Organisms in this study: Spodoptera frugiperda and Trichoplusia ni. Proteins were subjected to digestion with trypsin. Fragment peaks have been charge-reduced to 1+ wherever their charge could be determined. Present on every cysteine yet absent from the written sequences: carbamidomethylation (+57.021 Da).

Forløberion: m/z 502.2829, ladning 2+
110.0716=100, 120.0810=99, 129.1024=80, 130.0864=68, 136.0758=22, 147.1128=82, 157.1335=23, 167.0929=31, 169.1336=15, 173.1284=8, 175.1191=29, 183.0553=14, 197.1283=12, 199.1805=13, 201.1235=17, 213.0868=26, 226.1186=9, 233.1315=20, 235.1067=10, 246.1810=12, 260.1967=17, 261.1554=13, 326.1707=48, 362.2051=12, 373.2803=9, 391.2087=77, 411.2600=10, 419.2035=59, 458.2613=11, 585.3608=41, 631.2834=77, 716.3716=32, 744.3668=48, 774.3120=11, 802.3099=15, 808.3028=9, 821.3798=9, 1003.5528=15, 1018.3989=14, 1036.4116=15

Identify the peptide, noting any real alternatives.
[-17.0265]-QLGHPDLIK (99%)

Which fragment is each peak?
110.0716 is immonium H, 147.1128 is y1, 129.1024 is y1-H2O, 391.2087 is a4, 631.2834 is b6, 130.0864 is y1-NH3, 419.2035 is b4, 744.3668 is b7, 326.1707 is int PDL, 585.3608 is y5, 716.3716 is a7, 213.0868 is int PD, 260.1967 is y2, 1003.5528 is p, 197.1283 is a2, 373.2803 is y3

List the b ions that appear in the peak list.
b4, b6 and b7.

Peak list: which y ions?
y1, y2, y3 and y5.

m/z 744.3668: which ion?
At m/z 744.3668 the ion is b7, which denotes the first 7 residues (QLGHPDL), charge 1+.

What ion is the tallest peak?
m/z 110.0716, ion immonium H, the immonium ion of histidine.